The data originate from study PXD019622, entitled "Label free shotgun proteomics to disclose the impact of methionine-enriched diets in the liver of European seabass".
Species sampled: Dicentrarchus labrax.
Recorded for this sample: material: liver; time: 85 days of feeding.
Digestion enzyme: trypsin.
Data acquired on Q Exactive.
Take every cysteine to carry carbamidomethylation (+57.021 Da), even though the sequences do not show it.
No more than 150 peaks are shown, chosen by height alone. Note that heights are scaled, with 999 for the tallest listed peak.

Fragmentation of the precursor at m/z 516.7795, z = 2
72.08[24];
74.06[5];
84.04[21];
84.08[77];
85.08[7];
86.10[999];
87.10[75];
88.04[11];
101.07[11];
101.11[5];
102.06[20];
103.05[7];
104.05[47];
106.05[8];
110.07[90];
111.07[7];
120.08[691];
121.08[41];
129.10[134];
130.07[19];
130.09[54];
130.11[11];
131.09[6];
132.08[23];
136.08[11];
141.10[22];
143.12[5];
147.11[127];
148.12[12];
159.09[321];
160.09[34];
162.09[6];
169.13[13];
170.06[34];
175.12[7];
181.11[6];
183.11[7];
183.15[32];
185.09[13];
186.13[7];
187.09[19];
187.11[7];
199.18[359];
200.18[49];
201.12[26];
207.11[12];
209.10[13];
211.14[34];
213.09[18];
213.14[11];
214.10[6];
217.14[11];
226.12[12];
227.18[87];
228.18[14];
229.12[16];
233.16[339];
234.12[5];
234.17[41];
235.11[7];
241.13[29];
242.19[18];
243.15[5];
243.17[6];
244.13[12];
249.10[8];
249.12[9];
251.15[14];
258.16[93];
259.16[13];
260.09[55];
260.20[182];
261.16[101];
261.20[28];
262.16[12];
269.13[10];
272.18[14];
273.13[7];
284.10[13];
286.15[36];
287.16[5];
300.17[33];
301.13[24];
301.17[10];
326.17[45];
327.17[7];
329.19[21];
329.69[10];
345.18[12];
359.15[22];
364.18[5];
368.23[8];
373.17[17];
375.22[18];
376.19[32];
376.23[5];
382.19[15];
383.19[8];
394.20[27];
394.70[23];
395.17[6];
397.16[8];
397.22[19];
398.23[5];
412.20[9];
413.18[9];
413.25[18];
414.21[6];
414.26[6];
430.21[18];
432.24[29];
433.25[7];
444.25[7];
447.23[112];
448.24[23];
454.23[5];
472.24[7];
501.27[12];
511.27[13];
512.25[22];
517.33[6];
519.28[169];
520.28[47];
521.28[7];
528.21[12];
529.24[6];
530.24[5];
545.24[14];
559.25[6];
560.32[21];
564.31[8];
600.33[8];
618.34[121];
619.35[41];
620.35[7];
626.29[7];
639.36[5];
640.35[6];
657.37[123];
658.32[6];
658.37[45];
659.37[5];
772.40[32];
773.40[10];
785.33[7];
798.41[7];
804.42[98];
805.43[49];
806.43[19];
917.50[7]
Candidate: FLDPIWNK (almost certain, 99%)
PTMs: none
Theoretical neutral mass: 1031.5440 Da
Precursor mass error: +0.4 ppm
Intensity explained: 61%
Cleavages seen: 6 of 7
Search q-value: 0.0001
Ions assigned: immonium L/I (86.10), immonium F (120.08), a2 (233.16), immonium W (159.09), y1-H2O (129.10), y1 (147.11), y5 (657.37), y3 (447.23), b2 (261.16), immonium K-NH3 (84.08), immonium L/I 13C (87.10), y1-NH3 (130.09), y5 13C (658.37), int. LDP (326.17), immonium F 13C (121.08), a2 13C (234.17), immonium W 13C (160.09), int. PI (211.14), int. IW (300.17), b6 (772.40), b3 (376.19), int. PI-CO (183.15), int. LD-CO (201.12), int. WN (301.13), y3 13C (448.24), int. DPIW (512.25), y5++ (329.19), y4 (560.32), int. PIW (397.22), int. DP (213.09), y3-NH3 (430.21), int. LD (229.12), int. IW-CO (272.18), int. PIWN (511.27), int. DP-CO (185.09), y2-NH3 (244.13), b2 13C (262.16), y1 13C (148.12), immonium D (88.04), y1-H2O 13C (130.11), y5++ 13C (329.69), int. IW 13C (301.17), b6 13C (773.40), int. LDP 13C (327.17), int. WN-CO (273.13), immonium K-NH3 13C (85.08), int. IWN (414.21), y5-NH3 (640.35), y1-NH3 13C (131.09), y5 13C2 (659.37), immonium K (101.11), y2-H2O (243.15), int. PIW 13C (398.23)